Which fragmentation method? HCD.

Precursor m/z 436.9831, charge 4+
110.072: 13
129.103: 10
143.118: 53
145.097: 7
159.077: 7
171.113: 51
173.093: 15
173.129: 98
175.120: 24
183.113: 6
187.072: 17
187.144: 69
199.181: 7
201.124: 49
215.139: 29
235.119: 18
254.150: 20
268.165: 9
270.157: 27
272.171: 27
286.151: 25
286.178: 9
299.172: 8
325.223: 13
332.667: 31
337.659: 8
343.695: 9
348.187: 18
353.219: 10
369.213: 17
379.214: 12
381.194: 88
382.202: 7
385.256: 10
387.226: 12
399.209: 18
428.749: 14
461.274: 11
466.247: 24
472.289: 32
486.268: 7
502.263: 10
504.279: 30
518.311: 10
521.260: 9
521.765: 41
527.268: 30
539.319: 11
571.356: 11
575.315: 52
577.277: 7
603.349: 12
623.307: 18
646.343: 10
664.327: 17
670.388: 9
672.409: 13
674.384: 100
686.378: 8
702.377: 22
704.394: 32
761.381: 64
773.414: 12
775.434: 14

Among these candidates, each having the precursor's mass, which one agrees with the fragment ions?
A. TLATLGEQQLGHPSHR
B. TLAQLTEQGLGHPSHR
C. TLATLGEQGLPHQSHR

Candidate C. A count of matched b and y ions gives 8 for A, 4 for B and 13 for C.

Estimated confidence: near certain, 99%
Annotated peaks:
- y_6++, 381.194
- a_2, 187.144
- y_6, 761.381
- y_9-NH3++, 521.765
- y_5++, 332.667
- y_4, 527.268
- b_2, 215.139
- y_1, 175.120
- y_8++, 466.247
- y_11++, 623.307
- y_3, 399.209
- y_5, 664.327
- b_4-H2O, 369.213
- imm. H, 110.072
- b_4, 387.226
- b_6-H2O, 539.319
- b_3, 286.178
- b_3-H2O, 268.165
- int. QGL, 299.172
- b_7, 686.378